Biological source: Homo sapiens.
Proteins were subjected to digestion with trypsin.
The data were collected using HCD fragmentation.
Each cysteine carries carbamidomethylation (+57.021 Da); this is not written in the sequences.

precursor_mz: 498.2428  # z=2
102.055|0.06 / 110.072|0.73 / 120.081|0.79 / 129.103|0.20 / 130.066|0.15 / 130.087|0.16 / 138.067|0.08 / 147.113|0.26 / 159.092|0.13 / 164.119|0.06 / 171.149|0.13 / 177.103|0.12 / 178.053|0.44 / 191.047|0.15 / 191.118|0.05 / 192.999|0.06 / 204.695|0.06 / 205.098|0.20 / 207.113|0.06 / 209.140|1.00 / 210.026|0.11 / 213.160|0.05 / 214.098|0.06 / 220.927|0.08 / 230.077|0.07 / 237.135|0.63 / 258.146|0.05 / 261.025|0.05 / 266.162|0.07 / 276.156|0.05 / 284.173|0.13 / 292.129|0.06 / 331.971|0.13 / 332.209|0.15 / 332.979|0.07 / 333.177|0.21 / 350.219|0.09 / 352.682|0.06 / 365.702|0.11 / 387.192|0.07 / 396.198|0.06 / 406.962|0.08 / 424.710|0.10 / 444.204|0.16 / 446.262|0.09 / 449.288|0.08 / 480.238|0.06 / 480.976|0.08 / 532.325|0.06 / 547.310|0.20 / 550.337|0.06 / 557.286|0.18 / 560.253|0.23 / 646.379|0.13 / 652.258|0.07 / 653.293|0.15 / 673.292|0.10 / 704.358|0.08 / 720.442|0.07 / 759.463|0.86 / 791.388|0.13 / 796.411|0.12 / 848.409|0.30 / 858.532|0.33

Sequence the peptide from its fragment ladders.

Precursor neutral mass is 994.471 Da (m/z 498.2428, charge state 2+).

Stepping through the y ions from the C-terminus, beginning from water plus a proton (19.018):
y1 147.113: +128.095 = K
y2 284.173: +137.060 = H
y3 444.204: +160.031 = C(+57.02)
y4 557.286: +113.082 = L/I
y5 704.358: +147.072 = F
y6 791.388: +87.030 = S
y7 848.409: +57.021 = G
Delta (MH+ - last y): 147.07 = F

In the b series, reading runs from the N-terminus and begins at a proton (1.007):
b2 205.098: +204.091 = maybe F + G; order not shown
b3 292.129: +87.031 = S

Result: FGSFLCHK, 994.469 Da (calculated). The masses do not tell L from I, so that choice is not read from the ladders.

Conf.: 99%
Labelled peaks: 147.11: y1; 284.17: y2; 444.20: y3; 557.29: y4; 704.36: y5; 352.68: y5++; 791.39: y6; 396.20: y6++; 848.41: y7; 424.71: y7++; 205.10: b2; 292.13: b3; 129.10: y1-H2O; 130.09: y1-NH3; 266.16: y2-H2O; 387.19: y6-H2O++; 177.10: a2; 110.07: imm H; 120.08: imm F
Probable second peptide in the scan: HVLVTLGEK/2 at m/z 498.30, with 237.14: b2; 276.16: y2; 333.18: y3; 350.22: b3; 446.26: y4; 449.29: b4; 547.31: y5; 550.34: b5; 646.38: y6; 720.44: b7; 759.46: y7; 858.53: y8